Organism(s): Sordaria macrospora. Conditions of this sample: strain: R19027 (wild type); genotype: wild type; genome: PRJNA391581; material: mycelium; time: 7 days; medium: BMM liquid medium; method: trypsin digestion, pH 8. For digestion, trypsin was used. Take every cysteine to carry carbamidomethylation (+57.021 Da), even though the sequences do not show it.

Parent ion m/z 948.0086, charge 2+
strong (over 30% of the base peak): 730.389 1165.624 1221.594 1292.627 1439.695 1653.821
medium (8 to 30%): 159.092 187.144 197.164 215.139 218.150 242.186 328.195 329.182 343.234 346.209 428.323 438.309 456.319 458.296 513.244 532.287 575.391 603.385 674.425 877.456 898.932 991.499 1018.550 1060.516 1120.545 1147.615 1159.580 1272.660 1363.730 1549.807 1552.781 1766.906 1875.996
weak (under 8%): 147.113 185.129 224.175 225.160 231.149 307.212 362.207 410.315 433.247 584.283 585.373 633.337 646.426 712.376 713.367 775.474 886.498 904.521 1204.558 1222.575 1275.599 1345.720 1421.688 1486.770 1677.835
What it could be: {"KLTIFATENFPTWQAK": "99%"}
PTMs: none; Molecular formula: C90H135N21O24; Calculated monoisotopic mass: 1893.9989 Da; Backbone bonds with an ion: 15 of 15; Observed mass: 1894.003 Da; Stretches of unproven order: none
Labelled peaks:
147.113: y1+
218.150: y2+
346.209: y3+
532.287: y4+
633.337: y5+
730.389: y6+
877.456: y7+
991.499: y8+
1120.545: y9+
1221.594: y10+
1292.627: y11+
1439.695: y12+
1552.781: y13+
1653.821: y14+
1766.906: y15+
242.186: b2+
343.234: b3+
456.319: b4+
603.385: b5+
674.425: b6+
775.474: b7+
904.521: b8+
1018.550: b9+
1165.624: b10+
1363.730: b12+
1549.807: b13+
328.195: y3-H2O+
329.182: y3-NH3+
712.376: y6-H2O+
713.367: y6-NH3+
1204.558: y10-NH3+
1275.599: y11-NH3+
1421.688: y12-H2O+
224.175: b2-H2O+
225.160: b2-NH3+
438.309: b4-H2O+
585.373: b5-H2O+
886.498: b8-H2O+
1147.615: b10-H2O+
1345.720: b12-H2O+
428.323: a4+
575.391: a5+
646.426: a6+
187.144: int(LT-CO)
215.139: int(LT)
362.207: int(TIF)
433.247: int(TIFA)
513.244: int(PTWQ)
584.283: int(PTWQA)
159.092: imm. W